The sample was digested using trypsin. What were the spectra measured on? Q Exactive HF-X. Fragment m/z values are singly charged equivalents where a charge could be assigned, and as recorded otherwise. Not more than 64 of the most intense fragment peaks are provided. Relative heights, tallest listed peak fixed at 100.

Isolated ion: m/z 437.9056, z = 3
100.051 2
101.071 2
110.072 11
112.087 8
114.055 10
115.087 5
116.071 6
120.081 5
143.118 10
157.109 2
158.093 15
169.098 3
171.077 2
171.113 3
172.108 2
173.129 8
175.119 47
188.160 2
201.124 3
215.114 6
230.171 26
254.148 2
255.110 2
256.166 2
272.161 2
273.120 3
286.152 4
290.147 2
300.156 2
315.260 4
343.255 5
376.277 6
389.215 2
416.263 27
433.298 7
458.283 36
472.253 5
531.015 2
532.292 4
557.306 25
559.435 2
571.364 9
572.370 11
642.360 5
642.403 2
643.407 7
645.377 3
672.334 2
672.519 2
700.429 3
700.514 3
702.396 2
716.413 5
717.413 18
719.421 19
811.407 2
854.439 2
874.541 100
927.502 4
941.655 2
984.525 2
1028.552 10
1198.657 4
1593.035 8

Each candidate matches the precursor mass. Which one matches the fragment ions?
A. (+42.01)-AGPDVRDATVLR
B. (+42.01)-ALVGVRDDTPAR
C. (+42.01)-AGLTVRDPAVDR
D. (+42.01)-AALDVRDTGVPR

Pick C, (+42.01)-AGLTVRDPAVDR. b and y ions matched in the spectrum: 4 for A, 4 for B, 10 for C and 3 for D.

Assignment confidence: 99%
Annotated peaks:
imm R-NH3 112.087
b1+ 114.055
y1-H2O+ 157.109
y1-NH3+ 158.093
b2+ 171.077
y1+ 175.119
int. GLT-H2O 254.148
a3+ 256.166
int. GLT 272.161
y2-NH3+ 273.120
y2+ 290.147
y3+ 389.215
int. TVRD 472.253
y5+ 557.306
y6+ 672.334
y7-NH3+ 811.407
y8+ 927.502
y9+ 1028.552
y11+ 1198.657